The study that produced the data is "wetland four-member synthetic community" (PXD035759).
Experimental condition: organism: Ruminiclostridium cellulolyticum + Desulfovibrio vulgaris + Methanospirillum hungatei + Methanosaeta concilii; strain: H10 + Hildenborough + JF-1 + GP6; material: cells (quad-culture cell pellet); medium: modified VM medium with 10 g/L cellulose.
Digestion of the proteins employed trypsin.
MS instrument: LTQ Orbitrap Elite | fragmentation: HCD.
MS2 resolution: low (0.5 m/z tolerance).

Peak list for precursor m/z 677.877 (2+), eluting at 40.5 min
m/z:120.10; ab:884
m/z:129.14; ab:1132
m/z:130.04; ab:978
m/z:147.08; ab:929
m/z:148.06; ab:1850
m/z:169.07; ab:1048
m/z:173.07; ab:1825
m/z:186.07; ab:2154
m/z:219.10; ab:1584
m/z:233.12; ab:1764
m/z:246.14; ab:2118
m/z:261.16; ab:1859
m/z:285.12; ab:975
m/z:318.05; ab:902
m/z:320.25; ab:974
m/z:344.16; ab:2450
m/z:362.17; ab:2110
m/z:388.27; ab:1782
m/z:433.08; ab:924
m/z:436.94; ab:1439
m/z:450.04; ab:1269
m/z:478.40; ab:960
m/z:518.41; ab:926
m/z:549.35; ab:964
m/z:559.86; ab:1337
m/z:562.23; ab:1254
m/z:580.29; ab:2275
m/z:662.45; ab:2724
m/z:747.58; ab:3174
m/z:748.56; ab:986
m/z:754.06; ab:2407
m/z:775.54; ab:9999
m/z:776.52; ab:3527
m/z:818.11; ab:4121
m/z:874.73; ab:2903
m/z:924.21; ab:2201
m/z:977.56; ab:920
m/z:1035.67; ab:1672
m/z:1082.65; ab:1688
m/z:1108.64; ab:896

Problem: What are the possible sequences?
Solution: ARHIALLPYTAE
Confidence: 99%

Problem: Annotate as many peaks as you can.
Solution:
775.54: b7
776.52: b7+i
662.45: b6
580.29: y5
148.06: y1
388.27: b7(2+)
1035.67: b9
219.10: y2
436.94: b8(2+)
562.23: y5-H2O
320.25: y3
549.35: b5
478.40: b4
518.41: b9(2+)

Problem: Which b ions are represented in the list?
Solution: b4, b5, b6, b7, b8 and b9.